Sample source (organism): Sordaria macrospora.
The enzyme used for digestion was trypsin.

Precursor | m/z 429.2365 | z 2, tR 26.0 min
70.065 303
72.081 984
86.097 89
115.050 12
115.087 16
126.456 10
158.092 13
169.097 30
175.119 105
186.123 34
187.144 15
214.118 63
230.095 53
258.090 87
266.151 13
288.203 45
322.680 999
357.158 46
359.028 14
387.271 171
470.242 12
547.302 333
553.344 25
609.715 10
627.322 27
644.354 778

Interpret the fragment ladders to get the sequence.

For the precursor at m/z 429.2365 in charge state 2+, the neutral mass is 856.458 Da.

We read the y series from the C-terminus, starting from water plus a proton (19.018):
y1 175.119: +156.101 = R
y2 288.203: +113.084 = L/I
y3 387.271: +99.068 = V
y4 547.302: +160.031 = C(+57.02)
y5 644.354: +97.052 = P
Gap from the last y ion to MH+: 213.11 = a gap that could be G + R, or N + V

b series from the N-terminal end, starting value H+ (1.007):
b? 115.050: +114.043 = maybe N, or G + G
b? 214.118: +99.068 = V

The steps fix {114.043}VPC(+57.02)VLR, where a mass stands for residues that they leave open. Leu and Ile weigh the same, so both are written L.

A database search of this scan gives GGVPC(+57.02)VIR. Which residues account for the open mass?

114.043 Da is GG, whose residues add up to 114.043.
Total: 856.459 Da calculated, 856.458 Da from the precursor.

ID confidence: 0.99
Ions assigned:
* 70.065 = imm P
* 72.081 = imm V
* 86.097 = imm L/I
* 115.050 = b2
* 158.092 = y1-17
* 175.119 = y1
* 186.123 = a3
* 214.118 = b3
* 230.095 = int. PC(+57.02)-28
* 258.090 = int. PC(+57.02)
* 288.203 = y2
* 322.680 = y5^2
* 357.158 = int. VPC(+57.02)
* 387.271 = y3
* 470.242 = int. PC(+57.02)VI
* 547.302 = y4
* 627.322 = y5-17
* 644.354 = y5